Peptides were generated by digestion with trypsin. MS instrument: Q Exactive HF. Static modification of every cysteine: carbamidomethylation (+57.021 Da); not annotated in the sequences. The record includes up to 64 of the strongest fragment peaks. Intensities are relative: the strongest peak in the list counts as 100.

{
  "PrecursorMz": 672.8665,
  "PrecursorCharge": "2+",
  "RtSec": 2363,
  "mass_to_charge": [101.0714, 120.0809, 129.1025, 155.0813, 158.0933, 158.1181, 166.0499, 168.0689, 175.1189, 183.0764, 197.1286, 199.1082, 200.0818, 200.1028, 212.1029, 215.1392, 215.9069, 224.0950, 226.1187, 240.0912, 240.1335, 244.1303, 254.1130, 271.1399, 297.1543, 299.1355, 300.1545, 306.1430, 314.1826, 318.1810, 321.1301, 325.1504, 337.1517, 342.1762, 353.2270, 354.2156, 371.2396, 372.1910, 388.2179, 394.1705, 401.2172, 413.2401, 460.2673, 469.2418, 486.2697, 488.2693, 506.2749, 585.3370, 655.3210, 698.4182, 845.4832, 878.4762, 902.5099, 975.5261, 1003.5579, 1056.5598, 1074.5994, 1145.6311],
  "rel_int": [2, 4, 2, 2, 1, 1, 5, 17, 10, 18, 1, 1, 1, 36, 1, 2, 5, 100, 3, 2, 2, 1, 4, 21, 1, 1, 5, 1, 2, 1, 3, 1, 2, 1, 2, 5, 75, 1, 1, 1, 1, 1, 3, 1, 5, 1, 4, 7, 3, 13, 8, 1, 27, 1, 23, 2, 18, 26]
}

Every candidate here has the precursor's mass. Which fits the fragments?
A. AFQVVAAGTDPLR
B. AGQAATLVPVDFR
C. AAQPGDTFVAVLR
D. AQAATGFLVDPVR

D, which is AQAATGFLVDPVR. Looking at matched b and y ions, we get 1 for A, 2 for B, 3 for C and 13 for D.

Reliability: almost certain, 99%
What each peak is: [(175.1189, "y1"), (371.2396, "y3"), (486.2697, "y4"), (585.3370, "y5"), (698.4182, "y6"), (845.4832, "y7"), (902.5099, "y8"), (1003.5579, "y9"), (1074.5994, "y10"), (1145.6311, "y11"), (200.1028, "b2"), (271.1399, "b3"), (342.1762, "b4"), (158.0933, "y1-NH3"), (353.2270, "y3-H2O"), (354.2156, "y3-NH3"), (469.2418, "y4-NH3"), (183.0764, "b2-NH3"), (254.1130, "b3-NH3"), (325.1504, "b4-NH3"), (314.1826, "a4"), (197.1286, "PV internal"), (226.1187, "AAT-H2O internal"), (244.1303, "AAT internal"), (306.1430, "TGF internal"), (318.1810, "GFL internal"), (101.0714, "immonium Q"), (120.0809, "immonium F")]